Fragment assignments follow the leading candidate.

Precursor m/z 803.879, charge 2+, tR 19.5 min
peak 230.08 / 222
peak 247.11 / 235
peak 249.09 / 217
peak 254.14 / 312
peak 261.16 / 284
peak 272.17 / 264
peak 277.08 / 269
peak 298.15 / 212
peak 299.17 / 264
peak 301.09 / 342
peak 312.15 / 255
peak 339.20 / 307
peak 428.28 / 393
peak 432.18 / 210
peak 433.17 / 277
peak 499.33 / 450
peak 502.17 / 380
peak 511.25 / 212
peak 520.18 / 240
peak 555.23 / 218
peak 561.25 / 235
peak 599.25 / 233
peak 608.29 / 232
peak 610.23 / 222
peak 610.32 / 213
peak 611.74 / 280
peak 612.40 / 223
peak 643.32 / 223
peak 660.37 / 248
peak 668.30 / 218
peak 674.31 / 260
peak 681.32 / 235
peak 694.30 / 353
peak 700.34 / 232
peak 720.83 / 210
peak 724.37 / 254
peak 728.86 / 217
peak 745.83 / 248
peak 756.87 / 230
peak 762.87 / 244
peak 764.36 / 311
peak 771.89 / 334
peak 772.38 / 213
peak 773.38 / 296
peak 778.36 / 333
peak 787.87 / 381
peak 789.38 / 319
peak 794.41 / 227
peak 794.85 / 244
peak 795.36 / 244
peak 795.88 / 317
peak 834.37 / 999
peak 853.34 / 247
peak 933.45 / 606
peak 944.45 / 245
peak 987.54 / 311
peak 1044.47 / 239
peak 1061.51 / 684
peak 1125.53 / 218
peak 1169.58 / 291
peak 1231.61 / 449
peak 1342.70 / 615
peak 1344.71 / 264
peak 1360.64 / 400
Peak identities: 247.11 (b2+); 261.16 (y2+); 299.17 (internal GLQ); 312.15 (b3-CH4SO+); 433.17 (b4+); 610.32 (b6-CH4SO+); 674.31 (b6+); 745.83 (y13-NH3++); 773.38 (b7+); 795.36 (p-NH3++); 834.37 (y7+); 933.45 (y8+); 944.45 (b9+); 1044.47 (y9-NH3+); 1061.51 (y9+); 1231.61 (y11+); 1360.64 (y12+)
Plausible peptides:
#1 VM[Oxidation]EGLQVGNEC[Carbamidomethyl]LNK (confident)
Molecular formula: C65H111N19O24S2 | Explained intensity: 32% | From protein: Charged multivesicular body protein 6 (Chmp6, P0C0A3) | Protein positions: 100-113 | Precursor neutral mass: 1605.743 Da | Order taken from the database: V1-M2, G8-N9, E10-L12, N13-K14

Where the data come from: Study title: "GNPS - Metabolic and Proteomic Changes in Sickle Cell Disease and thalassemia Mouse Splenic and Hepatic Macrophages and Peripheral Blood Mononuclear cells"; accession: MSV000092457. The biological material was derived from Mus musculus. Cleaved with trypsin. Instrument of acquisition: timsTOF Pro 2.